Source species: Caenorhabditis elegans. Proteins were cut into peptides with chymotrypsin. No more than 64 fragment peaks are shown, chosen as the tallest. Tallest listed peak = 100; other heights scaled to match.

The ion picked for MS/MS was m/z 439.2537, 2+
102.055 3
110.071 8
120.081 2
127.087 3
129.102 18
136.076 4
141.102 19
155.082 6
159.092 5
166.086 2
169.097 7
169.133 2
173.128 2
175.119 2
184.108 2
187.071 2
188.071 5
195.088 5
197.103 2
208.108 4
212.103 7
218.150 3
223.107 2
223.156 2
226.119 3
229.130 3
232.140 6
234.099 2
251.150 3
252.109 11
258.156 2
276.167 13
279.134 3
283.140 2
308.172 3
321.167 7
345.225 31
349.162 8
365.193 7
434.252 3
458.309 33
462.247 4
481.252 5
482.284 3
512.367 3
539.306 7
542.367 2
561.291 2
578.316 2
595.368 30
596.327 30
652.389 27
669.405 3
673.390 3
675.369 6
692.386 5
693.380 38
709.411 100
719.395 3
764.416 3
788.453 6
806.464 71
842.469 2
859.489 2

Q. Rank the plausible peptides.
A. APGGHLGRL
Confidence: very high

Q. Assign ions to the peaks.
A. 345.225 (y3), 458.309 (y4), 595.368 (y5), 652.389 (y6), 709.411 (y7), 806.464 (y8), 169.097 (b2), 226.119 (b3), 283.140 (b4), 692.386 (y7-NH3), 208.108 (b3-H2O), 365.193 (b8-NH3++), 141.102 (a2), 127.087 (int. PG-CO), 155.082 (int. PG), 195.088 (int. GH), 212.103 (int. PGG), 223.156 (int. HL-CO), 251.150 (int. HL), 252.109 (int. GGH), 308.172 (int. GHL), 349.162 (int. PGGH), 462.247 (int. PGGHL), 110.071 (imm H)

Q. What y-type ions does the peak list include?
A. y3, y4, y5, y6, y7 and y8.

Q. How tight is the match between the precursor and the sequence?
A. Theoretical m/z 439.2538; mass error -0.2 ppm.